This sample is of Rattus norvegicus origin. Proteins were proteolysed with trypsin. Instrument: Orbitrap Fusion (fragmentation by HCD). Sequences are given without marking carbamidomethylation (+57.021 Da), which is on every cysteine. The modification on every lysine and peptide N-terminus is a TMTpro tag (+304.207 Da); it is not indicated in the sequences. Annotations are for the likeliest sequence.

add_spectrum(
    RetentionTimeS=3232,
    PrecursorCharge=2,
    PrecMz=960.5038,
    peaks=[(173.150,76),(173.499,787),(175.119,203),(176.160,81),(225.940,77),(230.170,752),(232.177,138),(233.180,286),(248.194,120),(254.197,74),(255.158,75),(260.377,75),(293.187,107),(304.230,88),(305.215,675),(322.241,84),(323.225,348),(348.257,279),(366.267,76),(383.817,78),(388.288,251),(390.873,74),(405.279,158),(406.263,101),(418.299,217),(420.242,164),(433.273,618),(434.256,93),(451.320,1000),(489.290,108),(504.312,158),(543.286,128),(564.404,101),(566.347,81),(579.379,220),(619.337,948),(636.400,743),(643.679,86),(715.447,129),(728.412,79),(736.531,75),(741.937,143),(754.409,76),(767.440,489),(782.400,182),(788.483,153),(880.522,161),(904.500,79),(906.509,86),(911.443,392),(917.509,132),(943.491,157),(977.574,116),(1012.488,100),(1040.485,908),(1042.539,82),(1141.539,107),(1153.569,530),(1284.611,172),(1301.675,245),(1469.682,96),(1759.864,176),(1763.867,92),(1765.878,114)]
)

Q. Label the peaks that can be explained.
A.
ion	m/z
y1 +K	451.32
y2 +Q	579.38
y3 +G	636.40
y4 +M	767.44
y5 +L	880.52
y8 +YEE	1301.68
b1 +Q	433.27
b2 +A	504.31
b3 +D	619.34
b4 +Y	782.40
b5 +E	911.44
b6 +E	1040.49
b7 +L	1153.57
b8 +M	1284.61
b10 +GQ	1469.68
a1	405.28
a4	754.41
a6	1012.49
intact tag	305.22

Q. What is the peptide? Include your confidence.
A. QADYEELMGQK (prob. 99%)

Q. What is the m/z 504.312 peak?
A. You are looking at b2 at m/z 504.312, which corresponds to the first 2 residues (QA), charge 1+.

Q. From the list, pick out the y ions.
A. y1, y2, y3, y4, y5 and y8.